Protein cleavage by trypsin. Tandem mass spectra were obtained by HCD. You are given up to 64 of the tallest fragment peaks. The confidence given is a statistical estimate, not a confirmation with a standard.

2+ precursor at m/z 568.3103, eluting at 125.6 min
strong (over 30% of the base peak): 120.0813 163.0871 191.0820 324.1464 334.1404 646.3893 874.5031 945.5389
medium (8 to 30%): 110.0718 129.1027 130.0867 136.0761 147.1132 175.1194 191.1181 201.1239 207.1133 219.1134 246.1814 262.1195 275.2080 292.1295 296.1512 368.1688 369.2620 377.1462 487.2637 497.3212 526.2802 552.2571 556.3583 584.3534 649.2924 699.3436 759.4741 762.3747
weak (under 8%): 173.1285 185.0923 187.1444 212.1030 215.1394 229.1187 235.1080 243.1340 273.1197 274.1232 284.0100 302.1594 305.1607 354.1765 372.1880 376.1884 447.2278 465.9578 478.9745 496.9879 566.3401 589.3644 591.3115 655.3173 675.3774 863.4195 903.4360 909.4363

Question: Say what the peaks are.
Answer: 147.1132 y1, 275.2080 y2, 589.3644 y5, 646.3893 y6, 759.4741 y7, 874.5031 y8, 945.5389 y9, 191.0820 b1, 262.1195 b2, 377.1462 b3, 129.1027 y1-H2O, 130.0867 y1-NH3, 163.0871 a1, 173.1285 internal TV-CO, 201.1239 internal TV, 229.1187 internal DI, 273.1197 internal GNT, 372.1880 internal GNTV, 120.0813 immonium F

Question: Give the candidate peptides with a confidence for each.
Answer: (+43.01)-FADIGNTVKK
Probability correct: 0.99

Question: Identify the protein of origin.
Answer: Uridine 5'-monophosphate synthase (UMPS, P11172), residues 315 to 324.

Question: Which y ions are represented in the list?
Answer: y1, y2, y5, y6, y7, y8 and y9.

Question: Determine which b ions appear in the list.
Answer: b1, b2 and b3.

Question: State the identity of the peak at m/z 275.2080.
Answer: The m/z 275.2080 peak is y2, meaning the last 2 residues (KK), charge 1+.